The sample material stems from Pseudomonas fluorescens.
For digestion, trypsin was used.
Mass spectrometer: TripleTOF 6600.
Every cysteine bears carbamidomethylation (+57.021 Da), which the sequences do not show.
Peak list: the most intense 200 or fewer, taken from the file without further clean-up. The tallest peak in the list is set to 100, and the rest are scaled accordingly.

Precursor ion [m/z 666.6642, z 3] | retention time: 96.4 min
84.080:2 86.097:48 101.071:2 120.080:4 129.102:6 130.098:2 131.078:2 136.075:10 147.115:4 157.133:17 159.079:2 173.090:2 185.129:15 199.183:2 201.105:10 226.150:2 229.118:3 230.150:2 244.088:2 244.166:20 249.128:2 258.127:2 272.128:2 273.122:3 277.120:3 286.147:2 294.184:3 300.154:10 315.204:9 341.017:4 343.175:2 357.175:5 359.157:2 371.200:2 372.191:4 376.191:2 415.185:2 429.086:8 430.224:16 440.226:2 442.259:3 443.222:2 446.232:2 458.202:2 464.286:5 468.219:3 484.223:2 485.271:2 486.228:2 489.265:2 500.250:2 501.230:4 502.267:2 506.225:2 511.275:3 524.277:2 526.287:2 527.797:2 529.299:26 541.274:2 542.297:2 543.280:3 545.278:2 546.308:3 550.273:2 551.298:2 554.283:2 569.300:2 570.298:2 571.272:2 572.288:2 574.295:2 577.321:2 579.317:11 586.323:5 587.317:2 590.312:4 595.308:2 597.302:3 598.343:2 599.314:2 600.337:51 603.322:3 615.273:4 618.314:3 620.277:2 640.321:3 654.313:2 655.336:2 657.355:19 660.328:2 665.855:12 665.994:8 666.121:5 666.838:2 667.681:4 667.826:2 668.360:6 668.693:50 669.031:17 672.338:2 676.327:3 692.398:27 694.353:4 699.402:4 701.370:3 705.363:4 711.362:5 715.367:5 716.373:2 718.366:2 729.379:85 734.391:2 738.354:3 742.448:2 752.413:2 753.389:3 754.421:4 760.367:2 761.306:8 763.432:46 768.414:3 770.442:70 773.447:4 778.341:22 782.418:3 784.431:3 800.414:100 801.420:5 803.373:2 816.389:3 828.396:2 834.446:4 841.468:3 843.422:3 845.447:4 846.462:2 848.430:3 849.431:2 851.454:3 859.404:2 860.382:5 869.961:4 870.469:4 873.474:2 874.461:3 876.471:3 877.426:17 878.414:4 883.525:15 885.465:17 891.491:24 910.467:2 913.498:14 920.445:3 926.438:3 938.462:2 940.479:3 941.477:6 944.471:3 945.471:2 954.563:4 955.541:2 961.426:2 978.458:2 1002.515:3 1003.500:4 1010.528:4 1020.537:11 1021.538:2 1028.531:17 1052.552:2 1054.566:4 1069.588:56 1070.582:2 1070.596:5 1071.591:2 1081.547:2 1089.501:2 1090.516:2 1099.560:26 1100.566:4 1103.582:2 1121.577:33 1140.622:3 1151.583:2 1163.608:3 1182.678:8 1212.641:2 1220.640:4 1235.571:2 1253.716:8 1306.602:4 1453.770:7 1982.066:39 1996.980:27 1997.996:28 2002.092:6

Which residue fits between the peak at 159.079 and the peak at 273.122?
The gap is 114.043, which matches asparagine (N), residue mass 114.043.

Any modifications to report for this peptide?
The answer is no.

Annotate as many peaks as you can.
m/z 147.115: y1 +K
m/z 294.184: y2 +F
m/z 464.286: y4 +GL
m/z 579.317: y5 +D
m/z 692.398: y6 +L
m/z 763.432: y7 +A
m/z 891.491: y8 +Q
m/z 1020.537: y9 +E
m/z 1121.577: y10 +T
m/z 1220.640: y11 +V
m/z 920.445: y16++
m/z 159.079: b2 +SA
m/z 273.122: b3 +N
m/z 372.191: b4 +V
m/z 501.230: b5 +E
m/z 615.273: b6 +N
m/z 778.341: b7 +Y
m/z 978.458: b9 +VT
m/z 1235.571: b11 +EQ
m/z 1306.602: b12 +A
m/z 129.102: y1-H2O
m/z 873.474: y8-H2O
m/z 874.461: y8-NH3
m/z 1002.515: y9-H2O
m/z 1003.500: y9-NH3
m/z 502.267: y9-NH3++
m/z 1103.582: y10-H2O
m/z 761.306: b7-NH3
m/z 859.404: b8-H2O
m/z 860.382: b8-NH3
m/z 961.426: b9-NH3
m/z 1089.501: b10-H2O
m/z 300.154: ALD internal
m/z 357.175: ALDG internal
m/z 359.157: TEQ internal
m/z 506.225: VENY internal
m/z 84.080: imm K-NH3
m/z 86.097: imm L/I
m/z 101.071: imm Q
m/z 120.080: imm F
m/z 136.075: imm Y
m/z 1021.538: y9 isotope

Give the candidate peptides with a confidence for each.
SANVENYVTEQALDGLFK
Match confidence: 99%

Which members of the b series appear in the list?
b2, b3, b4, b5, b6, b7, b9, b11 and b12.

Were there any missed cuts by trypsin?
No missed sites.

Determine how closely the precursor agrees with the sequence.
Error -1.7 ppm vs. calculated m/z 666.6653.

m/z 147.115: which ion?
The ion at m/z 147.115 is y1, corresponding to the last residue (K), charge 1+.